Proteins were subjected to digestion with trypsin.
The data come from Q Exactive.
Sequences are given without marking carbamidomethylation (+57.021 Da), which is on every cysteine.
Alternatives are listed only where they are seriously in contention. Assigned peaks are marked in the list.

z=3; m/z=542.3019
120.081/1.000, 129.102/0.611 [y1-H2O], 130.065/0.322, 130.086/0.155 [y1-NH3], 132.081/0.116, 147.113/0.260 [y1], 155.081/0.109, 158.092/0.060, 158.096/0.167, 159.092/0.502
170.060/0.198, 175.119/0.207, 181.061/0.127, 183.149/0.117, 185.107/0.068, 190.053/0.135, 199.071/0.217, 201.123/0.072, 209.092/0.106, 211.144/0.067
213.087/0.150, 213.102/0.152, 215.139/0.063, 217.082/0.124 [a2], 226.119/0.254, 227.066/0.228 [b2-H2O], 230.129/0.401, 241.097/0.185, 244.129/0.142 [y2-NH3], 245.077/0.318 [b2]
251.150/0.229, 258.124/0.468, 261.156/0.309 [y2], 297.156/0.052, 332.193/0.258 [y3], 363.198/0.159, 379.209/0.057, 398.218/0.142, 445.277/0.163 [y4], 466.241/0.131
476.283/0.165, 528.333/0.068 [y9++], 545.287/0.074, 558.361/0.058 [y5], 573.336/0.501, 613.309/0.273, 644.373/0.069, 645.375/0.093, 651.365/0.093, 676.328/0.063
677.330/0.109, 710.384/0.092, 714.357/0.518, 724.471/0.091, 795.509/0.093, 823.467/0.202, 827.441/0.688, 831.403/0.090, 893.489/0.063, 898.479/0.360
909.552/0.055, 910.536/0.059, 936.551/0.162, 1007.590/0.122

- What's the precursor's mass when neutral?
  Multiplying (m/z − 1.00728) by 3 gives a neutral mass of 1623.884 Da.

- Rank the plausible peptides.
  EDLPDIRDLLLANK
Estimated confidence: 0.99

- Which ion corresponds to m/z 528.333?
  For m/z 528.333, the assignment is y9++: the last 9 residues (IRDLLLANK), charge 2+.

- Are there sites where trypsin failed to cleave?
  1 found, after R7.

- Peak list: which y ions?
  y1, y2, y3, y4, y5 and y9.